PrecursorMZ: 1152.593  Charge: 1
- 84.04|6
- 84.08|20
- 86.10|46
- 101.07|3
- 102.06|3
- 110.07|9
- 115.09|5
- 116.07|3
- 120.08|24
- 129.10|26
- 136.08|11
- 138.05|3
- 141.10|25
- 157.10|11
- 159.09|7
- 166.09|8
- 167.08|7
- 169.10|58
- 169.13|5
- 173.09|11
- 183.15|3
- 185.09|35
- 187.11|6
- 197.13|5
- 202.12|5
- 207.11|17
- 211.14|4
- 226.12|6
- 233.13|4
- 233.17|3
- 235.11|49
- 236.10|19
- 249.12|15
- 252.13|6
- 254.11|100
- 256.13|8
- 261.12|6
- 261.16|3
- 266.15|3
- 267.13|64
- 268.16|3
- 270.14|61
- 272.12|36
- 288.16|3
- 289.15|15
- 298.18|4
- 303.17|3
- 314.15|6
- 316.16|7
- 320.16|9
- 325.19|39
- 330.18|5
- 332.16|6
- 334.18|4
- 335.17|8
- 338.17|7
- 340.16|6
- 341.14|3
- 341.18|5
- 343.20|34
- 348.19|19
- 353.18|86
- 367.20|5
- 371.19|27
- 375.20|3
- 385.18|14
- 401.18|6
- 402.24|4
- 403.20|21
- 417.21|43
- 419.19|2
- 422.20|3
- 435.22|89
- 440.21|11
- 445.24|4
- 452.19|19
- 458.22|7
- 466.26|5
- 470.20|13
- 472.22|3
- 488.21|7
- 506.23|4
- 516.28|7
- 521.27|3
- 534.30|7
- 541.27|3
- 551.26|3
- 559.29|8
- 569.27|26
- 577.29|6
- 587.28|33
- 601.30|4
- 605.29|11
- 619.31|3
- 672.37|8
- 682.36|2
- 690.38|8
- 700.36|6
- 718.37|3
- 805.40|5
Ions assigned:
m/z 166.09: y1 +F
m/z 267.13: y2 +T
m/z 338.17: y3 +A
m/z 435.22: y4 +P
m/z 534.30: y5 +V
m/z 805.40: y8 +PSS
m/z 235.11: b2 +SF
m/z 348.19: b3 +I
m/z 445.24: b4 +P
m/z 619.31: b6 +SS
m/z 718.37: b7 +V
m/z 249.12: y2-18
m/z 320.16: y3-18
m/z 417.21: y4-18
m/z 516.28: y5-18
m/z 601.30: b6-18
m/z 700.36: b7-18
m/z 207.11: a2
m/z 690.38: a7
m/z 252.13: int. PAT-18
m/z 254.11: int. PSS-18
m/z 268.16: int. VPA
m/z 270.14: int. PAT
m/z 272.12: int. PSS
m/z 298.18: int. IPS
m/z 371.19: int. PSSV
m/z 86.10: immonium L/I
m/z 120.08: immonium F
Call: SFIPSSVPATF
Reliability: 99%
Chemical formula: C55H81N11O16 | Monoisotopic mass: 1151.5863 Da | From protein: AP-2 complex subunit beta (AP2B1, P63010) | Residues: 667-677 | Organism: Homo sapiens | Order not shown by the fragments: S1-F2

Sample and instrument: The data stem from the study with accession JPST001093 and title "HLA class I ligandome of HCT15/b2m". The sample was taken from Homo sapiens. Protease treatment was omitted before the peptides were measured. MS/MS acquired on Q Exactive.